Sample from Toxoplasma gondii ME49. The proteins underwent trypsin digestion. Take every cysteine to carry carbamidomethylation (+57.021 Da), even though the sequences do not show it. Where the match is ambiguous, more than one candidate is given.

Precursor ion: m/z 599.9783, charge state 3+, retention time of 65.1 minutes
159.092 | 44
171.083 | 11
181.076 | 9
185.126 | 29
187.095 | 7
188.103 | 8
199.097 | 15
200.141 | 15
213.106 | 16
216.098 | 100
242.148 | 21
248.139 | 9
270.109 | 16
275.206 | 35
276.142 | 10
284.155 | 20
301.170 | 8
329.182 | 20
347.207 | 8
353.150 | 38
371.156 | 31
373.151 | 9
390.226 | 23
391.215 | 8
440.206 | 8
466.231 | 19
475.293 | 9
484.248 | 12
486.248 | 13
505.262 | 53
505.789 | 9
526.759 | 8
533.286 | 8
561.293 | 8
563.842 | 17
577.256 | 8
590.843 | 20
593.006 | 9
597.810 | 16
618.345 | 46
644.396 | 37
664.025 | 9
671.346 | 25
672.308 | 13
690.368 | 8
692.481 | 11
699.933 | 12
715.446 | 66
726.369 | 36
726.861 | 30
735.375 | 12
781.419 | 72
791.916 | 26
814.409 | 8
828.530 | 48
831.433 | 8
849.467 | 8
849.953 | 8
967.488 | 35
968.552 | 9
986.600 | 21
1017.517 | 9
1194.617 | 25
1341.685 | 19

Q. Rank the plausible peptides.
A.
#1 TNIQFGGLWYLN[+0.9840]DKK, 85%

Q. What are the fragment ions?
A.
- W immonium, 159.092
- a(2), 188.103
- b(2), 216.098
- IQ internal, 242.148
- y(2), 275.206
- b(3), 329.182
- y(7)++, 484.248
- y(4), 505.262
- y(10)++, 597.810
- y(5), 618.345
- y(11)++, 671.346
- y(12)-H2O++, 726.369
- y(12)-NH3++, 726.861
- y(12)++, 735.375
- y(13)++, 791.916
- b(8)-NH3, 814.409
- b(8), 831.433
- y(7), 967.488
- b(9), 1017.517
- y(10), 1194.617
- y(11), 1341.685

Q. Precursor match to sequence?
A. m/z (calc) = 599.9772; error = +1.9 ppm.